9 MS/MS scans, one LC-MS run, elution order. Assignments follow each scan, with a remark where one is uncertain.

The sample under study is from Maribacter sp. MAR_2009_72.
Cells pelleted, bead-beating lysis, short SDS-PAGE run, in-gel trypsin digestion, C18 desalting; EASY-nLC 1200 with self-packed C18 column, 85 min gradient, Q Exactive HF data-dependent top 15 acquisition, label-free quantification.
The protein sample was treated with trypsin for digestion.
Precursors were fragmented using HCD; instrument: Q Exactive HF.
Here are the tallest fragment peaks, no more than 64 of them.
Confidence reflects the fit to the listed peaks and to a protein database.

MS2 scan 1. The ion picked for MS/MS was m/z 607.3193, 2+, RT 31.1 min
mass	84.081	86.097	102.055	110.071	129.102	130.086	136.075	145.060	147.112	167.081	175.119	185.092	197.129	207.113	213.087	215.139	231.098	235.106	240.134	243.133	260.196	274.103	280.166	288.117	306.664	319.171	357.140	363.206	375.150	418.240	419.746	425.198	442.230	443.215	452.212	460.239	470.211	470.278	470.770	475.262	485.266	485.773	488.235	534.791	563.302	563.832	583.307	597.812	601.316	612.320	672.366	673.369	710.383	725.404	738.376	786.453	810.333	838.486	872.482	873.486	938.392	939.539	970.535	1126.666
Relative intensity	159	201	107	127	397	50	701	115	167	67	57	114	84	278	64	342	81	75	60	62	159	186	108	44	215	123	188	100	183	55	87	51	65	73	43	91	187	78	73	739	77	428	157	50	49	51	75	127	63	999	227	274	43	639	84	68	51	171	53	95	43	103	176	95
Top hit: SGETLLHGVSGR at M+1
ID confidence: very high
PTMs: none
Labelled peaks: 612.32 y6, 475.26 y5, 725.40 y7, 215.14 internal-TL, 306.66 y6++, 86.10 imm(L/I), 357.14 b4-H2O, 274.10 b3, 375.15 b4, 838.49 y8, 488.24 b5, 597.81 p-H2O++, 110.07 imm(H), 319.17 y3, 145.06 b2, 102.06 imm(E), 939.54 y9, 363.21 y7++, 460.24 a5, 419.75 y8++, 197.13 internal-TL-H2O, 738.38 b7, 231.10 internal-ET, 583.31 b6-H2O, 213.09 internal-ET-H2O, 601.32 b6, 175.12 y1, 418.24 y4, 534.79 y10++, 563.30 y11++, 288.12 internal-GET, 710.38 a7

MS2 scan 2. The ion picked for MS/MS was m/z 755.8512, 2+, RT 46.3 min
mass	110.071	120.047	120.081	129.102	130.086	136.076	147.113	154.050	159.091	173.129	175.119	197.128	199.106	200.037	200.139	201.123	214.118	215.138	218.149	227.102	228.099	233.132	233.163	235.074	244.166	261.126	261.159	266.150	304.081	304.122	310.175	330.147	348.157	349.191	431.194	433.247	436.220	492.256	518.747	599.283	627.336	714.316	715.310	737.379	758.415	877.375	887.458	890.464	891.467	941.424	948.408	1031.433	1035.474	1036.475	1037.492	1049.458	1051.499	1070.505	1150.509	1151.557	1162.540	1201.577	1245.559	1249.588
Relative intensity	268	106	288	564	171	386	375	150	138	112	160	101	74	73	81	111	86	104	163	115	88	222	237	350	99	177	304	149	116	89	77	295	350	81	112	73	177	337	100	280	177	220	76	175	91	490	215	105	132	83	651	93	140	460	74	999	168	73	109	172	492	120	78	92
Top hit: ISM(ox)LTAYDYSMAK at M+1
ID confidence: very high
PTMs: oxidation on M3
Labelled peaks: 1049.46 y9, 948.41 y8, 129.10 y1-H2O, 1162.54 y10, 877.38 y7, 136.08 imm(Y), 147.11 y1, 235.07 internal-SM(ox), 348.16 b3, 330.15 b3-H2O, 599.28 y5, 233.13 internal-M(ox)L-CO, 714.32 y6, 436.22 y4, 261.13 internal-M(ox)L, 130.09 y1-NH3, 218.15 y2, 173.13 a2, 201.12 b2, 215.14 internal-LT, 197.13 internal-LT-H2O, 349.19 y3, 200.14 y2-H2O

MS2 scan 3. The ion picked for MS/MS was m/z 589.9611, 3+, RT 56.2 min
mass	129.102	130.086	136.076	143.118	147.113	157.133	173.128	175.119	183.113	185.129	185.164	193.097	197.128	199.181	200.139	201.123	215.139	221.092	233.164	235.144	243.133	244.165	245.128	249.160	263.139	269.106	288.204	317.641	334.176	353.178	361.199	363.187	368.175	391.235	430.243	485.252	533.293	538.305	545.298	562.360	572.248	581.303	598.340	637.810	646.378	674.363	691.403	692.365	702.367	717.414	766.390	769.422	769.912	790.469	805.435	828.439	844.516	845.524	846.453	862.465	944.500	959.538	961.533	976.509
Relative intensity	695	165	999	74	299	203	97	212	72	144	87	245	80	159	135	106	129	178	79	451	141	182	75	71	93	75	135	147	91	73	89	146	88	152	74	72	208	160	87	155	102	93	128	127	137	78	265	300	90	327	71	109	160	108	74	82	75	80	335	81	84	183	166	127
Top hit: YVVMHQNELDFPFK at M+1
ID confidence: moderate
Labelled peaks: 136.08 imm(Y), 129.10 y1-H2O, 235.14 a2, 147.11 y1, 130.09 y1-NH3, 538.31 y4, 391.24 y3, 637.81 y10++, 263.14 b2, 368.18 internal-VMH, 245.13 b2-H2O

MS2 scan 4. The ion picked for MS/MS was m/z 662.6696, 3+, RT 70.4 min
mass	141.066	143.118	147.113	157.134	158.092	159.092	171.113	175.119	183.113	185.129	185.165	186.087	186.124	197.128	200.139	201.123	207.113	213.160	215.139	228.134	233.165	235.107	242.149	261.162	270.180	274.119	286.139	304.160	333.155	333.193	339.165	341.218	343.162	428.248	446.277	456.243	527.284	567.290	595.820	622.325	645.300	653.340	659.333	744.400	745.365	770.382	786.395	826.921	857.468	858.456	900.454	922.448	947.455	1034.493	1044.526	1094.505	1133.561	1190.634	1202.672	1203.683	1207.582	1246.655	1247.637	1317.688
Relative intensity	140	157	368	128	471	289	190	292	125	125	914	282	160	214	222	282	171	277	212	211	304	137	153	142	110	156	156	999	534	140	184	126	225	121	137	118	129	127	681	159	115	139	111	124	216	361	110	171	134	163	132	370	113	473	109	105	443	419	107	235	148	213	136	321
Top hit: NAFISFDPNYRVDLWK at M+1
ID confidence: very high
PTMs: none
Labelled peaks: 595.82 y9++, 333.16 b3, 158.09 a2, 1190.63 y9, 147.11 y1, 770.38 y12++, 159.09 imm(W), 186.09 b2, 745.37 internal-PNYRVD, 333.19 y2, 653.34 y10++, 446.28 y3, 900.45 y14++

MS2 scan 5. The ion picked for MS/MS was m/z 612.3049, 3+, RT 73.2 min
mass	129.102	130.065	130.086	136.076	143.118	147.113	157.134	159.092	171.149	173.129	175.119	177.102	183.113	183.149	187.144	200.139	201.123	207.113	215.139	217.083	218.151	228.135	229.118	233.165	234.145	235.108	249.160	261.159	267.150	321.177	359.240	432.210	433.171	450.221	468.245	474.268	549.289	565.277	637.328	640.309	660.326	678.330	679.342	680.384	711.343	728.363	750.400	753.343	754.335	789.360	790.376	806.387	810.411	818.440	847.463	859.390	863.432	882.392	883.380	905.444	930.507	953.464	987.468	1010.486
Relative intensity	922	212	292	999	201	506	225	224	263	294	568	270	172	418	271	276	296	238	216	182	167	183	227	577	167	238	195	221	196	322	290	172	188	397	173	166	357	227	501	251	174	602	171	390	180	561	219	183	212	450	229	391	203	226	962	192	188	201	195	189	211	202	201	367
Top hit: IFSFSELGFQEVESSK at M+1
ID confidence: very high
PTMs: none
Labelled peaks: 129.10 y1-H2O, 678.33 y6, 233.17 a2, 147.11 y1, 789.36 y7-NH3, 450.22 y4, 806.39 y7, 1010.49 y9, 549.29 y5, 321.18 y3, 130.09 y1-NH3, 261.16 b2, 953.46 y8, 863.43 b8-H2O, 711.34 b6, 660.33 y6-H2O, 432.21 y4-H2O, 234.15 y2

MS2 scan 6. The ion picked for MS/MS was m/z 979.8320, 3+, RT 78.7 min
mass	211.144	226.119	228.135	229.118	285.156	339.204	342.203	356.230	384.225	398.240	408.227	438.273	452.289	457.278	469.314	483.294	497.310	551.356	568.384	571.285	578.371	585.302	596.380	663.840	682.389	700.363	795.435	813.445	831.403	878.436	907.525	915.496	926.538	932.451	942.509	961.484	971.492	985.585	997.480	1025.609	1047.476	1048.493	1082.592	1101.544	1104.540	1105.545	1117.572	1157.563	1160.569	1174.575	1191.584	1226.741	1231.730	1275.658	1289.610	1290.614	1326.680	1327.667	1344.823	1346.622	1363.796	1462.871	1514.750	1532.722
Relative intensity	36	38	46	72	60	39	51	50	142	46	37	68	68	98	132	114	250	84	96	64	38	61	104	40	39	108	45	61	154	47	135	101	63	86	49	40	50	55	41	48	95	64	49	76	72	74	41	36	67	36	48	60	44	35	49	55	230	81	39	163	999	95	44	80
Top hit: IDNKNPLFNTFVSVGELDTPYYNFK at M+2
ID confidence: high
PTMs: none
Labelled peaks: 1346.62 y11, 831.40 y6, 1047.48 y8, 932.45 y7, 1532.72 y13, 1101.54 b20++, 229.12 b2, 1160.57 y9, 571.29 y4, 585.30 b5, 1290.61 y10 iso1, 1289.61 y10, 942.51 b8, 795.44 b7, 997.48 y17++, 408.23 y3, 1174.58 b21-NH3++

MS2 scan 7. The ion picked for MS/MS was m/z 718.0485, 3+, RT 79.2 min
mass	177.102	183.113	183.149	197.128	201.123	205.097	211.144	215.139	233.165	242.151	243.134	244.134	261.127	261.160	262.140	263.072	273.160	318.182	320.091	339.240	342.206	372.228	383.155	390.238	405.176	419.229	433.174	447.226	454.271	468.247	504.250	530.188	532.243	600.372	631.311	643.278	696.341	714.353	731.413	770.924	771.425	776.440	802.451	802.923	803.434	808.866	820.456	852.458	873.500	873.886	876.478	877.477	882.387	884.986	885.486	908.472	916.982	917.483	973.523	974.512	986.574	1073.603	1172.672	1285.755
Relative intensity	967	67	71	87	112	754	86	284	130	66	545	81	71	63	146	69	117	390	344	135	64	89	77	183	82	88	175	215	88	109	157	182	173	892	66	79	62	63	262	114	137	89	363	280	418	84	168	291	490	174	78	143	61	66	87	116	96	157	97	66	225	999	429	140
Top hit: GFLEVGDM(ox)LVSLAAMPIKDK at M+2
ID confidence: very high
PTMs: oxidation on M8; From protein: Pyruvate kinase (pyk, A0ABU7IQZ4)
Labelled peaks: 1073.60 y10, 177.10 a2, 600.37 y5, 205.10 b2, 243.13 internal-LE, 1172.67 y11, 318.18 b3, 802.45 y7, 320.09 internal-GDM(ox), 852.46 y16++, 215.14 internal-LE-CO, 802.92 y15++, 731.41 y6, 986.57 y9, 447.23 b4, 390.24 y3, 433.17 internal-GDM(ox)L, 820.46 y16-CH4SO++, 917.48 y17++ iso1, 262.14 y2, 1285.76 y12, 771.43 y15-CH4SO++ iso1, 339.24 internal-PIK, 233.17 internal-FL-CO, 908.47 y17-NH3++, 770.92 y15-CH4SO++, 201.12 internal-SL, 973.52 y18++, 916.98 y17++, 372.23 y3-H2O, 419.23 a4, 885.49 y17-CH4SO++ iso1, 211.14 internal-PI, 183.15 internal-PI-CO, 261.13 internal-M(ox)L, 263.07 internal-DM(ox), 183.11 internal-SL-H2O, 884.99 y17-CH4SO++, 261.16 internal-FL

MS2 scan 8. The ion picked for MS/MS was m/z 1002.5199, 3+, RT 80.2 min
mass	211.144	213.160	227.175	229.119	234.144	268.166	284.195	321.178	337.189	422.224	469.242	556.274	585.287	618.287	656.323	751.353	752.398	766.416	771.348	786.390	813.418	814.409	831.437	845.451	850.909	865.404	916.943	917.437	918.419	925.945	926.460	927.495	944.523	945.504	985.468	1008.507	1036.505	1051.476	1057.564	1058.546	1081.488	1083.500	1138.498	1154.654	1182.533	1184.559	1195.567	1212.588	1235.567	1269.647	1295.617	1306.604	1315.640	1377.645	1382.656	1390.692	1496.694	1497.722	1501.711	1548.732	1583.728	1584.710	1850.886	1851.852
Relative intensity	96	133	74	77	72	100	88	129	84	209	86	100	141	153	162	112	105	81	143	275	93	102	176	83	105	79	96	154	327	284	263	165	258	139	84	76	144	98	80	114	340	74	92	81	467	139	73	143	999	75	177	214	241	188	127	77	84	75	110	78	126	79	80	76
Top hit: LVAFGATNGIPLPGLSNSLTYFDAYTSSK at M+1
ID confidence: very high
PTMs: none
Labelled peaks: 1182.53 y10, 1081.49 y9, 918.42 y8, 925.95 y17++, 944.52 b10, 422.22 y4, 1295.62 y11, 831.44 b9, 927.50 b10-NH3, 656.32 y6, 917.44 y17-NH3++, 771.35 y7, 585.29 y5, 213.16 b2, 321.18 y3, 1382.66 y12, 1583.73 y14, 814.41 b9-NH3, 556.27 internal-PGLSNS, 268.17 internal-GIP, 211.14 internal-IP, 916.94 y17-H2O++, 813.42 b9-H2O, 284.20 b3, 469.24 internal-PGLSN, 1496.69 y13, 1154.65 b12, 1850.89 y17, 234.14 y2

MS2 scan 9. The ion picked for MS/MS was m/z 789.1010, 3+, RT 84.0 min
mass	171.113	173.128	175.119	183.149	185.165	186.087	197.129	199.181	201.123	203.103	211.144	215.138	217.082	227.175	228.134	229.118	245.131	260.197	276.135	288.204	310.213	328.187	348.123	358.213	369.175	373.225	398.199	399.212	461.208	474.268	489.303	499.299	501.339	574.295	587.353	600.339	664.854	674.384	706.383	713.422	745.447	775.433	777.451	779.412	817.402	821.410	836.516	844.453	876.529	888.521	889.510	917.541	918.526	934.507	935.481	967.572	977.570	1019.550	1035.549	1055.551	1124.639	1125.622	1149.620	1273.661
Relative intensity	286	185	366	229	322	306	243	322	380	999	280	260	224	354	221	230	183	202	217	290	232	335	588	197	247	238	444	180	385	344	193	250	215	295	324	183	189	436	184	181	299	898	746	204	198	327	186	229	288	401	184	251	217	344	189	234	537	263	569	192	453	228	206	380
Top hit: TDMLIIGAGPTGLFTVFEAGLLK at M+1
ID confidence: very high
PTMs: none; From protein: Ferredoxin--NADP reductase (SAMN05192540_0396, A0A1H4JJD0)
Labelled peaks: 775.43 y15++, 777.45 y7, 348.12 b3, 977.57 y9, 1124.64 y10, 461.21 b4, 186.09 internal-GAG, 574.30 b5, 876.53 y8, 217.08 b2, 501.34 y5, 260.20 y2